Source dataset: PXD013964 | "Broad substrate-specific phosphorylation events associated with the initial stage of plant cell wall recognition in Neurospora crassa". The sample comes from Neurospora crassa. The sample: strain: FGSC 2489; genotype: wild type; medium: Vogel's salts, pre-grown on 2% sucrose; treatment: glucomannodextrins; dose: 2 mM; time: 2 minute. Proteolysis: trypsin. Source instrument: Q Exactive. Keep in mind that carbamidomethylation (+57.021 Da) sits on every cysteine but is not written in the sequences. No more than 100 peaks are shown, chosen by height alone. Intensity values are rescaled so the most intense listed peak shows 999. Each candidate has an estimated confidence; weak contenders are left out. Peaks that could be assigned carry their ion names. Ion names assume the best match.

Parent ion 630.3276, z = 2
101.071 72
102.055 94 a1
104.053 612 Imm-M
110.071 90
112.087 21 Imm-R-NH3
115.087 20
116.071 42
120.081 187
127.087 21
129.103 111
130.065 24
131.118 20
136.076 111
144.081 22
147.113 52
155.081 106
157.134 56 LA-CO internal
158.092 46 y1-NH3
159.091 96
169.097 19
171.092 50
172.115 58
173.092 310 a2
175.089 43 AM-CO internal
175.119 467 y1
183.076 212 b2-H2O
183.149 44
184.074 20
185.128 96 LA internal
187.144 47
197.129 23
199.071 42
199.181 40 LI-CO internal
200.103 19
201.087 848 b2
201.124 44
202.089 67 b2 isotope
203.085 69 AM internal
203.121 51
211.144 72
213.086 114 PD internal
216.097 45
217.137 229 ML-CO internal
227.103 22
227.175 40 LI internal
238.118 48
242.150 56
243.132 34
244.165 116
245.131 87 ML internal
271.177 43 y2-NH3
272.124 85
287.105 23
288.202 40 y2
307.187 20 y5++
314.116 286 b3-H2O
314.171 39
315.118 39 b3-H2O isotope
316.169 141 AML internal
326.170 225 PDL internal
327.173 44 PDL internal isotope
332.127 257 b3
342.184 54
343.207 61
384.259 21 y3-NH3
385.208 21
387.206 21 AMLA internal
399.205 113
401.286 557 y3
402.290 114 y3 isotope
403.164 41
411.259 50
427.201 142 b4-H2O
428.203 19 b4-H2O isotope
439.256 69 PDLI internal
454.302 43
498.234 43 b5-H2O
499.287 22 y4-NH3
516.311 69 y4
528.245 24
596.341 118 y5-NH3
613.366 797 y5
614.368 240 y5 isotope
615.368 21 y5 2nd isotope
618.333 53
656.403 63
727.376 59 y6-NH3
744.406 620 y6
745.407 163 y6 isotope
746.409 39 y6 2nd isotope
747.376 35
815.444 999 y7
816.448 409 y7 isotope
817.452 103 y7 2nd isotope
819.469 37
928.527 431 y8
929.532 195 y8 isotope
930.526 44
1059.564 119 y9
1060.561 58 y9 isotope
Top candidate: EAMLAMPDLIR 99%
Modifications: none | Molecular formula: C54H94N14O16S2 | Precursor mass error: -0.6 ppm | Explained intensity: 80% | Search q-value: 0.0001 | From protein: Large ribosomal subunit protein mL59 (mrpl25, Q7SEK9) | Position in protein: 138-148 | Taxon: Neurospora crassa | Neutral mass: 1258.641 Da